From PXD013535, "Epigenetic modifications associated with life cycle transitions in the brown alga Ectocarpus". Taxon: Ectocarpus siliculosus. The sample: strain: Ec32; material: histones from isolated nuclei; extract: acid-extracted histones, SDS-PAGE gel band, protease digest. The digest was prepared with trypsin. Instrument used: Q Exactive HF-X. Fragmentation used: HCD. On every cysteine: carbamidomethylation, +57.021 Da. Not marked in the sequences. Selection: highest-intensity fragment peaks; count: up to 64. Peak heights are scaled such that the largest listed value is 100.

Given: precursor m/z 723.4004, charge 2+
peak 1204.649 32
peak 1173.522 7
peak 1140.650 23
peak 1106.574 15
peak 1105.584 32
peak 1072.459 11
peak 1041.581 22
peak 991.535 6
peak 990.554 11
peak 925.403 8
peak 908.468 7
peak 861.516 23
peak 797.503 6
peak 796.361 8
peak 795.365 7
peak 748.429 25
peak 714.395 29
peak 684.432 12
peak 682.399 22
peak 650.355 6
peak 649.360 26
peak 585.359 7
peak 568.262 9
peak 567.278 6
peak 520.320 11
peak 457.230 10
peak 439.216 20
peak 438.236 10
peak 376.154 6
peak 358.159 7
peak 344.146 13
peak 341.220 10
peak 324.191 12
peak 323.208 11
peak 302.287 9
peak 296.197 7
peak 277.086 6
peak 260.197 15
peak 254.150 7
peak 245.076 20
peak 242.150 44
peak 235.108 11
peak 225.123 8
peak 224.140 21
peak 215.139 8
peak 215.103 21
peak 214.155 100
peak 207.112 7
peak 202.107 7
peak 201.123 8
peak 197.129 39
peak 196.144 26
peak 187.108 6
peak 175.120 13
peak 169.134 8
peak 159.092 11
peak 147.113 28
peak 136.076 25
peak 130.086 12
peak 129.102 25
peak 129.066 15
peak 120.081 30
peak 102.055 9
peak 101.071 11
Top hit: QIVDELVEM[Oxidation]ILK 0.99
PTMs: oxidation on M9
Elemental formula: C64H112N14O21S
Calculated monoisotopic mass: 1444.7847 Da
Precursor error: +1.1 ppm
Share of listed intensity explained: 68%
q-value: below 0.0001
Ions assigned: 147.113 = y1, 260.197 = y2, 520.320 = y4, 649.360 = y5, 748.429 = y6, 861.516 = y7, 990.554 = y8, 1105.584 = y9, 1204.649 = y10, 242.150 = b2, 341.220 = b3, 129.102 = y1-H2O, 130.086 = y1-NH3, 585.359 = y5-CH4SO, 684.432 = y6-CH4SO, 1041.581 = y9-CH4SO, 1140.650 = y10-CH4SO, 224.140 = b2-H2O, 225.123 = b2-NH3, 323.208 = b3-H2O, 324.191 = b3-NH3, 438.236 = b4-H2O, 439.216 = b4-NH3, 567.278 = b5-H2O, 568.262 = b5-NH3, 908.468 = b8-H2O, 101.071 = a1, 214.155 = a2, 714.395 = parent-H2O^2, 187.108 = internal-VD-CO, 215.103 = internal-VD, 245.076 = internal-DE, 277.086 = internal-EM[Oxidation], 344.146 = internal-VDE, 358.159 = internal-DEL, 376.154 = internal-VEM[Oxidation], 457.230 = internal-IVDE, 102.055 = E immonium